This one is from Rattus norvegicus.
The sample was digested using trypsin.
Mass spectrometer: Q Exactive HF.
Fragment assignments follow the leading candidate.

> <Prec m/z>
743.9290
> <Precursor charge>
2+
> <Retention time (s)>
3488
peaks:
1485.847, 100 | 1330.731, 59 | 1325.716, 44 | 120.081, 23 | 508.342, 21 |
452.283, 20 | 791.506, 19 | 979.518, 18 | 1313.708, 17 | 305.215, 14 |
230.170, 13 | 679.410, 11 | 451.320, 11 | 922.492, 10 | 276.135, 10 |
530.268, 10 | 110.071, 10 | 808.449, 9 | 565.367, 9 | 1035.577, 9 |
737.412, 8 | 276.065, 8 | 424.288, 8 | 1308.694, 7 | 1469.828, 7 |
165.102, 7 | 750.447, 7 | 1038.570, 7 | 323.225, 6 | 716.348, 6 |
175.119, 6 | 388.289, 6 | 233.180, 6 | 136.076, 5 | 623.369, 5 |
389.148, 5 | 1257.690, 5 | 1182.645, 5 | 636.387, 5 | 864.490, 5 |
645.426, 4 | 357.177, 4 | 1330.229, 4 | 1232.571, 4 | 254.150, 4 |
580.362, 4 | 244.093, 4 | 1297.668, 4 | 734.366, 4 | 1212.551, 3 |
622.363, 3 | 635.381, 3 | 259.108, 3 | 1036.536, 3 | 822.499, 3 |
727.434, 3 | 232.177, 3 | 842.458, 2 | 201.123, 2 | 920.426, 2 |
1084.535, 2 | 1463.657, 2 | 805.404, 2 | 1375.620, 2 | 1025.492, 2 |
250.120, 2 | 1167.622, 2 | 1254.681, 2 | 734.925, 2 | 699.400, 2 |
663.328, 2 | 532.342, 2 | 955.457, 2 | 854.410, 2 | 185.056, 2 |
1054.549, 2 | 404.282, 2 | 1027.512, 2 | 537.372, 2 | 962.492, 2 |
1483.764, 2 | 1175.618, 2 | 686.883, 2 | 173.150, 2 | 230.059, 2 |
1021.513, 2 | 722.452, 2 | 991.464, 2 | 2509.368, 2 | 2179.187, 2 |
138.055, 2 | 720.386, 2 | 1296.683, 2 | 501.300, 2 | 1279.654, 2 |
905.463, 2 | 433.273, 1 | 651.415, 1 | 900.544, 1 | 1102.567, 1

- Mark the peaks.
    120.081 Imm-F
  305.215 whole tag
  424.288 a1
  451.320 y1
  452.283 b1
  508.342 y2
  537.372 a2
  565.367 b2
  623.369 y3
  651.415 a3
  679.410 b3
  720.386 y4-NH3
  722.452 a4
  734.925 parent-H2O^2
  737.412 y4
  750.447 b4
  808.449 y5
  864.490 b5
  905.463 y6-NH3
  922.492 y6
  962.492 b6-NH3
  979.518 b6
  1035.577 y7
  1036.536 b7

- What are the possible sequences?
  [TMTpro]-FLNANDGK[TMTpro]
Estimated confidence: very strong

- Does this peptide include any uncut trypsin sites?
  Missed sites: 0.

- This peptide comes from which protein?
  Neurobeachin (Nbea, A0A8I6AP41), residues 2388 to 2395.